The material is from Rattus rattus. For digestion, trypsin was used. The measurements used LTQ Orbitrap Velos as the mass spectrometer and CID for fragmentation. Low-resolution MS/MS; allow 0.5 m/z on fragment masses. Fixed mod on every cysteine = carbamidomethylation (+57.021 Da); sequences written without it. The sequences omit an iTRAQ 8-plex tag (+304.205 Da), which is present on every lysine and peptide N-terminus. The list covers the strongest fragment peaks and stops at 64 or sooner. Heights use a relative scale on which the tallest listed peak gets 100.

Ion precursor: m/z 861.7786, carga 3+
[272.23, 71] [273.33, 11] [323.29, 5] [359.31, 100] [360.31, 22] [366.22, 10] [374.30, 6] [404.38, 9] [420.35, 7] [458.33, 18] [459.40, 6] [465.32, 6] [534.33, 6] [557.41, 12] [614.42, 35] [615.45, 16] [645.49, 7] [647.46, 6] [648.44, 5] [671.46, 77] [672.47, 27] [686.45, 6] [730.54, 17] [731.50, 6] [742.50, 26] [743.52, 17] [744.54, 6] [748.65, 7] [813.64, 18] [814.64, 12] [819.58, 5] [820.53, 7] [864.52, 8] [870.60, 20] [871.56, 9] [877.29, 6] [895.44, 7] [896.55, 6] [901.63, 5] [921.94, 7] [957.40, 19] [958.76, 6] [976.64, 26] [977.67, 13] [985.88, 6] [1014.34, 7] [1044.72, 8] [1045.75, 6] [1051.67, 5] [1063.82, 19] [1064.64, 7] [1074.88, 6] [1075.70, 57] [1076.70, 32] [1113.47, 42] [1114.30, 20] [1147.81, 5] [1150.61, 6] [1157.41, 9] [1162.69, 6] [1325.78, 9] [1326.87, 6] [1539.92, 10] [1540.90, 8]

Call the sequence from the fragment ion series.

Precursor neutral mass is 2582.314 Da (m/z 861.7786, charge state 3+).

y ladder, starting at 19.018 for water plus a proton, read from the C-terminus:
y2 272.23: +253.21 = a gap that fits P + R (order open)
y3 359.31: +87.08 = S
y4 458.33: +99.02 = V
y5 557.41: +99.08 = V
y6 614.42: +57.01 = G
y7 671.46: +57.04 = G
y8 742.50: +71.04 = A
y9 813.64: +71.14 = A
y10 870.60: +56.96 = G
y12 1044.72: +174.12 = possibly S + S
From the final y ion to the full peptide (MH+): 1538.60 = an unresolved gap

b series (read from the N-terminus; start 1.007, a proton):
b1 404.38: +403.37 = V with the terminal +304.21
b3 648.44: +244.06 = a gap that fits D + E, or F + P, or L/I + M, or M(+15.99) + P (order open)
b(n) 976.64: +328.20 = an unresolved gap
b(n) 1075.70: +99.06 = V
b(n) 1162.69: +86.99 = S
b(n) 1325.78: +163.09 = Y
b(n) 1539.92: +214.14 = a gap that fits D + V, or L/I + T (order open)

So far the sequence reads V{244.06}{328.20}VSY{214.14}{174.12}GAAGGVVS{253.21}, with masses in place of the unread parts.

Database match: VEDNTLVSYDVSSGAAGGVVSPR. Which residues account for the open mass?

244.06 = ED (calculated 244.070)
328.20 = NTL (calculated 328.175)
214.14 = DV (calculated 214.095)
174.12 = SS (calculated 174.064)
253.21 = PR (calculated 253.154)
Total: 2582.313 Da calculated, 2582.314 Da from the precursor.

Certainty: almost certain, 99%
Explained peaks:
y2	272.23
y3	359.31
y4	458.33
y5	557.41
y6	614.42
y7	671.46
y8	742.50
y9	813.64
y10	870.60
y12	1044.72
b1	404.38
b3	648.44
b6	976.64
b7	1075.70
b8	1162.69
b9	1325.78
b11	1539.92
b19(2+)	1063.82
b20(2+)	1113.47
b21-H2O(2+)	1147.81
b16(2+) or y11	957.40
y3 M+1	360.31
y4 M+1	459.40
y6 M+1	615.45
y7 M+1	672.47
y9 M+1	814.64
y10 M+1	871.56
b6 M+1	977.67
y12 M+1	1045.75
b7 M+1	1076.70
b9 M+1	1326.87
b11 M+1	1540.90